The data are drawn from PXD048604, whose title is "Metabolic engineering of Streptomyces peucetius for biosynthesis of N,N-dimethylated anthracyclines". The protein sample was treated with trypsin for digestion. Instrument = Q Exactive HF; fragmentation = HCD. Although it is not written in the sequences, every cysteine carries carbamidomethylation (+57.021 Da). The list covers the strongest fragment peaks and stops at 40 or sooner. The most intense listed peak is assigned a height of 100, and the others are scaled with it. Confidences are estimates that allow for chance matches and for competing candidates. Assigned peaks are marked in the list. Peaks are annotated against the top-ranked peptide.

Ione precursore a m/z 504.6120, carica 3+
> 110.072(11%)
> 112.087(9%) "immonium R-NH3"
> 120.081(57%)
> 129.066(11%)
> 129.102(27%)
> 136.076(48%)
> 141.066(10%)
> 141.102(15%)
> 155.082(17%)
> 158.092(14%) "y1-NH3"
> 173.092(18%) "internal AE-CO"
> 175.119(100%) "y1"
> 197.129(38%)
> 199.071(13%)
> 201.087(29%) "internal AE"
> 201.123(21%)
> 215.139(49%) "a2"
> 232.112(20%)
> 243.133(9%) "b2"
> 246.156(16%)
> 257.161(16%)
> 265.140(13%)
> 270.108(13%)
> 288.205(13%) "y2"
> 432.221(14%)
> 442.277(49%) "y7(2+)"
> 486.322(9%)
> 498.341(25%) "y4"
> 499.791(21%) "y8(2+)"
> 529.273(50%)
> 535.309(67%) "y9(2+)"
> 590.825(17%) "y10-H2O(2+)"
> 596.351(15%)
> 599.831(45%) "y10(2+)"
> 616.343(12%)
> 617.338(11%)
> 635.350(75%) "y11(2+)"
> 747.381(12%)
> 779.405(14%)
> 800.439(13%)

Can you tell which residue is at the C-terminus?
Arginine, written R.

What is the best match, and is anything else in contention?
ELAEADTQRPLLR
Conf.: 99%
Other contenders: n/a

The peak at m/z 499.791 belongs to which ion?
The peak at m/z 499.791 is assigned to y8(2+), which represents the last 8 residues (DTQRPLLR), charge 2+.

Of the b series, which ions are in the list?
b2.

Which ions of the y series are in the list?
y1, y2, y4, y7, y8, y9, y10 and y11.